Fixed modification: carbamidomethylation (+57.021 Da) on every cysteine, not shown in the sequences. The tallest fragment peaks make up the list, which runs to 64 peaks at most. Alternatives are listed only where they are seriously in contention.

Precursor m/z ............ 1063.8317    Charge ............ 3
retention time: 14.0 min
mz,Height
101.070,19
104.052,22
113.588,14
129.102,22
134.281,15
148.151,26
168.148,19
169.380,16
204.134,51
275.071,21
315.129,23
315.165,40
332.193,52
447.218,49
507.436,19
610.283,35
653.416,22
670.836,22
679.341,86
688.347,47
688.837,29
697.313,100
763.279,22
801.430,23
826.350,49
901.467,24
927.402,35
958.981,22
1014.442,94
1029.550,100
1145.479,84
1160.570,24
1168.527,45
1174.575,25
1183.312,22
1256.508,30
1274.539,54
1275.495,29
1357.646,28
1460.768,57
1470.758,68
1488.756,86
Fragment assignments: 101.070 [immonium Q], 104.052 [immonium M], 129.102 [y1-H2O], 204.134 [y2], 315.129 [internal ENA], 315.165 [y3-NH3], 332.193 [y3], 447.218 [y4], 610.283 [y5], 679.341 [b12-H2O++], 688.347 [b12++], 697.313 [y6], 801.430 [b14++], 826.350 [y7], 927.402 [y8], 1014.442 [y9], 1029.550 [b9], 1145.479 [y10], 1160.570 [b10], 1256.508 [y11-H2O], 1274.539 [y11], 1357.646 [b12-H2O], 1460.768 [a13], 1470.758 [b13-H2O], 1488.756 [b13]
Possible identities:
1) KRPNLFASDMQSLIENAEMSTESYDQGK [99%]
PTMs: none | Precursor mass error: -0.7 ppm | Cleavages seen: 15 of 27 | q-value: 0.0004 | Measured neutral mass: 3188.473 Da

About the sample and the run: The peptides result from digestion with trypsin. MS used: Orbitrap Fusion Lumos.